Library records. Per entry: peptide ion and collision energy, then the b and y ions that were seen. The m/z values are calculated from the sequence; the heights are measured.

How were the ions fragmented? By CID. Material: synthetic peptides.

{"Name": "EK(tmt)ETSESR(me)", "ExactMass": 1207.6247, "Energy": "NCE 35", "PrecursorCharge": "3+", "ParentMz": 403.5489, "mzs": [189.135, 203.108, 244.158, 246.624, 276.167, 297.148, 308.679, 359.203, 361.669, 402.719, 467.240, 487.308, 492.241, 510.756, 540.298, 593.289, 616.350, 722.332], "intensities": [11, 1, 7, 17, 40, 31, 29, 26, 36, 2, 6, 29, 100, 7, 1, 24, 19, 2], "ion": ["y1", "y3 2+", "b2 2+", "y4 2+", "y2", "y5 2+", "b3 2+", "b4 2+", "y6 2+", "b5 2+", "b6 2+", "b2", "y4", "b7 2+", "y7 2+", "y5", "b3", "y6"]}

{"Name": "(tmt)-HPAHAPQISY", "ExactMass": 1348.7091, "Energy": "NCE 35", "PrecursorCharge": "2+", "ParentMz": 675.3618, "mzs": [269.113, 367.229, 372.211, 382.197, 408.206, 420.738, 464.282, 484.767, 492.251, 510.256, 535.319, 541.309, 584.825, 607.309, 743.415, 815.405, 840.468, 968.526, 983.495], "intensities": [1, 27, 8, 3, 6, 3, 1, 64, 2, 2, 14, 67, 24, 52, 100, 7, 2, 4, 17], "ion": ["y2", "b1", "b5 2+", "y3", "y7 2+", "b6 2+", "b2", "b7 2+", "y9 2+", "y4", "b3", "b8 2+", "b9 2+", "y5", "b5", "y7", "b6", "b7", "y9"]}

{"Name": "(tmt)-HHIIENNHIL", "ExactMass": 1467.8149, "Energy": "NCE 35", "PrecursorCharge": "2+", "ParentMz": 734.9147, "mzs": [367.229, 382.245, 504.288, 544.296, 610.331, 612.825, 617.372, 669.367, 852.457, 859.499, 965.541, 973.542, 1087.585, 1102.600], "intensities": [3, 1, 3, 4, 2, 100, 9, 67, 3, 6, 2, 3, 7, 3], "ion": ["b1", "y3", "b2", "b7 2+", "y5", "b8 2+", "b3", "b9 2+", "y7", "b5", "y8", "b6", "b7", "y9"]}

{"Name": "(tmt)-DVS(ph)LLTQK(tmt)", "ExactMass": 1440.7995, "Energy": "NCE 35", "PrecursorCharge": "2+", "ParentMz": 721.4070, "mzs": [345.197, 359.737, 376.276, 416.279, 444.266, 499.778, 504.334, 605.382, 611.264, 724.348, 831.550, 837.432, 938.480, 998.548, 1066.538, 1097.617], "intensities": [52, 2, 59, 8, 43, 3, 48, 100, 3, 1, 90, 48, 3, 20, 10, 13], "ion": ["b1", "y4 2+", "y1", "y5 2+", "b2", "y6 2+", "y2", "y3", "b3", "b4", "y5", "b5", "b6", "y6", "b7", "y7"]}

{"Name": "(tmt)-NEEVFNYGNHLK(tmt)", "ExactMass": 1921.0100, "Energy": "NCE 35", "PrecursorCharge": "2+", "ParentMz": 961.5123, "mzs": [344.213, 376.276, 473.256, 489.360, 537.798, 602.298, 626.419, 660.867, 701.367, 717.336, 725.388, 740.462, 773.878, 789.909, 797.483, 848.435, 962.478, 1074.589, 1125.541, 1182.563, 1221.658, 1296.606, 1320.726, 1433.665, 1449.769, 1546.749, 1578.811], "intensities": [23, 68, 39, 51, 6, 100, 40, 3, 78, 31, 2, 12, 13, 3, 56, 49, 6, 51, 36, 12, 66, 42, 36, 41, 21, 30, 6], "ion": ["b1", "y1", "b2", "y2", "y7 2+", "b3", "y3", "y9 2+", "b4", "b10 2+", "y10 2+", "y4", "b11 2+", "y11 2+", "y5", "b5", "b6", "y7", "b7", "b8", "y8", "b9", "y9", "b10", "y10", "b11", "y11"]}

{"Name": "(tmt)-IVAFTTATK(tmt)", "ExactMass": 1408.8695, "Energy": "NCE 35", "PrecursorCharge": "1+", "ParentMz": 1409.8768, "mzs": [442.323, 477.323, 513.360, 548.361, 649.408, 660.428, 750.456, 761.476, 862.524, 897.524, 933.561, 968.561, 1034.608, 1067.630], "intensities": [29, 34, 55, 31, 46, 67, 52, 66, 55, 64, 69, 83, 88, 100], "ion": ["b2", "y2", "b3", "y3", "y4", "b4", "y5", "b5", "b6", "y6", "b7", "y7", "b8", "y8"]}

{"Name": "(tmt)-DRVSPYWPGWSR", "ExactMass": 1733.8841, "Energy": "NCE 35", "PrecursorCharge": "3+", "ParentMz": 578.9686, "mzs": [175.119, 251.153, 301.656, 344.203, 345.197, 448.230, 474.261, 501.298, 505.252, 524.754, 567.301, 602.305, 615.827, 644.338, 687.399, 695.854, 737.377, 780.893, 788.384, 947.515, 951.447, 1048.500, 1133.594, 1135.532], "intensities": [3, 4, 5, 4, 4, 100, 11, 1, 8, 2, 26, 40, 3, 12, 3, 5, 8, 12, 18, 8, 2, 3, 4, 2], "ion": ["y1", "b2 2+", "y5 2+", "b4 2+", "b1", "y3", "b6 2+", "b2", "y4", "y8 2+", "b7 2+", "y5", "b8 2+", "b9 2+", "b4", "y11 2+", "b10 2+", "b11 2+", "y6", "b6", "y7", "y8", "b7", "y9"]}

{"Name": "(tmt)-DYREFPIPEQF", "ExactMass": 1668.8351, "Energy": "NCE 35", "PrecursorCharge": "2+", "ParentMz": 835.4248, "mzs": [294.145, 345.197, 470.740, 508.260, 519.266, 520.240, 575.808, 624.335, 633.324, 664.362, 688.856, 730.377, 752.885, 793.404, 877.445, 940.473, 1037.525, 1150.609, 1162.589, 1325.652, 1376.705], "intensities": [7, 16, 3, 1, 12, 46, 22, 9, 2, 4, 51, 9, 50, 12, 7, 18, 3, 100, 3, 25, 8], "ion": ["y2", "b1", "b5 2+", "b2", "b6 2+", "y4", "b7 2+", "b8 2+", "y5", "b3", "b9 2+", "y6", "b10 2+", "b4", "y7", "b5", "b6", "b7", "y9", "y10", "b9"]}